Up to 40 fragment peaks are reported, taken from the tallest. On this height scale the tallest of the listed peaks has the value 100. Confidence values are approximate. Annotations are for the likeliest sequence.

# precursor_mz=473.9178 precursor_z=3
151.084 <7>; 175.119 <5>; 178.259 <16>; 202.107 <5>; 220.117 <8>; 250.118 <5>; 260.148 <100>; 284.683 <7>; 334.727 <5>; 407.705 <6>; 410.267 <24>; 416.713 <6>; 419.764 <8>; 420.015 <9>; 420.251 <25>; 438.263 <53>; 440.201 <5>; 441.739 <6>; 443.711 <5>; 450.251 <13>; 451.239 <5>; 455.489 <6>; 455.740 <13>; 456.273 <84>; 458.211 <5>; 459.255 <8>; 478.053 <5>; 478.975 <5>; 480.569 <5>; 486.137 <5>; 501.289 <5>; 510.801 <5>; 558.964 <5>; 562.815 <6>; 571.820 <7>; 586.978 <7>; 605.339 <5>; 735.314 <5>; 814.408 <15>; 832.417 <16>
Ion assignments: 175.12 = y1; 250.12 = a2; 407.71 = b7-H2O++; 416.71 = b7++; 458.21 = y3-NH3; 562.82 = y9-H2O++; 571.82 = y9++; 814.41 = b7-H2O; 832.42 = b7
Matches:
- NYKPLDTIWNR | 0.90
Modifications: none
Elemental formula: C65H98N18O18
Precursor mass error: +0.6 ppm
Share of listed intensity explained: 13%
Bonds covered: 3 of 10
Organism: Homo sapiens
Precursor neutral mass: 1418.732 Da
Order not fixed by the main ion series: N1-Y2, K3-T7, I8-N10

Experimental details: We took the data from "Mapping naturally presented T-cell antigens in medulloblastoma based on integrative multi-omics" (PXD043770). Species sampled: Homo sapiens. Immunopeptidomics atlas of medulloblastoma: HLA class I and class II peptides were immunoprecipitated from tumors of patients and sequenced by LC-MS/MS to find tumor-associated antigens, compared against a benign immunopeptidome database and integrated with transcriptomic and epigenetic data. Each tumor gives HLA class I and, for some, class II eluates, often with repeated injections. Protease: none. Note that the data were acquired on Orbitrap Fusion Lumos with CID fragmentation.